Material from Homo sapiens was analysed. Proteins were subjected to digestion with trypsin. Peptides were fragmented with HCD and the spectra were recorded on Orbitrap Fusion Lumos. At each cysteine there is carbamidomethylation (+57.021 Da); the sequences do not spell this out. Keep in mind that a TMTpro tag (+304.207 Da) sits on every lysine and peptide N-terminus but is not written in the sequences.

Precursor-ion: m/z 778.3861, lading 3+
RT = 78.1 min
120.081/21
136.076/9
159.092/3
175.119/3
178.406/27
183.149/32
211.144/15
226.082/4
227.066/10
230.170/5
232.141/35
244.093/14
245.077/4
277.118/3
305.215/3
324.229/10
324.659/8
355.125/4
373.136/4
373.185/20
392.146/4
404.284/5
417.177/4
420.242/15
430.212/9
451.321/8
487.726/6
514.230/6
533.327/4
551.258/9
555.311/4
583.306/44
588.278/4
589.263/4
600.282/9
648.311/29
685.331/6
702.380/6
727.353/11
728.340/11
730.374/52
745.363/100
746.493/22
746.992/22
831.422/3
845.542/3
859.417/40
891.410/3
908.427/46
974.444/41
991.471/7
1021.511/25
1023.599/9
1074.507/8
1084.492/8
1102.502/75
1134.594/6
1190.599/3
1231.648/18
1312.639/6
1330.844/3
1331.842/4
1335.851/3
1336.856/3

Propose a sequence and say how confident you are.
DYFEDQPLLYPPGFDGR (0.99)

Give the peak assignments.
745.363: y(7)+ | 1102.502: b(6)+ | 730.374: b(3)+ | 908.427: y(8)+ | 583.306: b(2)+ | 974.444: b(5)+ | 859.417: b(4)+ | 232.141: y(2)+ | 183.149: internal-PL-CO | 648.311: y(6)+ | 1021.511: y(9)+ | 120.081: immonium F | 373.185: y(7)++ | 1231.648: y(11)+ | 420.242: b(1)+ | 211.144: internal-PL | 244.093: internal-DQ | 727.353: y(7)-H2O+ | 728.340: y(7)-NH3+ | 227.066: internal-ED-H2O | 324.229: internal-PLL | 551.258: y(5)+ | 136.076: immonium Y | 1074.507: a(6)+ | 324.659: y(6)++ | 1084.492: b(6)-H2O+ | 1312.639: b(8)+ | 514.230: internal-PPGFD | 1134.594: y(10)+ | 702.380: a(3)+ | 355.125: internal-EDQ-H2O | 392.146: internal-FED | 245.077: internal-ED | 417.177: internal-PGFD | 373.136: internal-EDQ | 555.311: a(2)+ | 305.215: tag ion | 175.119: y(1)+ | 831.422: a(4)+ | 277.118: internal-FE